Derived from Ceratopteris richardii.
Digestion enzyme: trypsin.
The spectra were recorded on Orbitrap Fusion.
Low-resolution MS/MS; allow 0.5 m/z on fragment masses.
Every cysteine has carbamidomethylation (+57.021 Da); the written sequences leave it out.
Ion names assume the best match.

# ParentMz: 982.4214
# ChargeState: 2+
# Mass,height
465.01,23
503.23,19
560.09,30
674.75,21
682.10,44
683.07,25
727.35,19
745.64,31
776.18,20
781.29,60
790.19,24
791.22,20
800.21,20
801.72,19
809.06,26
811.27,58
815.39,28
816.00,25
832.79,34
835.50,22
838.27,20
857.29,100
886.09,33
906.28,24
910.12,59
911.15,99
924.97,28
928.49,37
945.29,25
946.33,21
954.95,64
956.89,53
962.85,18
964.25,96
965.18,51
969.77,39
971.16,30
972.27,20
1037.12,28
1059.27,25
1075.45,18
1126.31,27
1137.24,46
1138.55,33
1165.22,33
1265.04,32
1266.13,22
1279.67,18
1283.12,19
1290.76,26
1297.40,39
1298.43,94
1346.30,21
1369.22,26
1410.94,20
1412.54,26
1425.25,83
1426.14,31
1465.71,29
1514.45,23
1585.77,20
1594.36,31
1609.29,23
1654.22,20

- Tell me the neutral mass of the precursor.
  By the relation M = (m/z − 1.00728) × 2, M is 1962.828 Da.

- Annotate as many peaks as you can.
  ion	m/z
y5	682.10
y6 +V	781.29
y7 +E	910.12
y9 +NI	1137.24
y10 +C	1297.40
y12 +GA	1425.25
y14^2 +SS	800.21
y16^2 +GG	857.29
b16	1654.22
b9-18	809.06
b11-17	1037.12
b12-18	1165.22
y5+i	683.07
y12+i	1426.14

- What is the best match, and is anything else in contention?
  SYGGSSGACNIEVEENYK - 0.99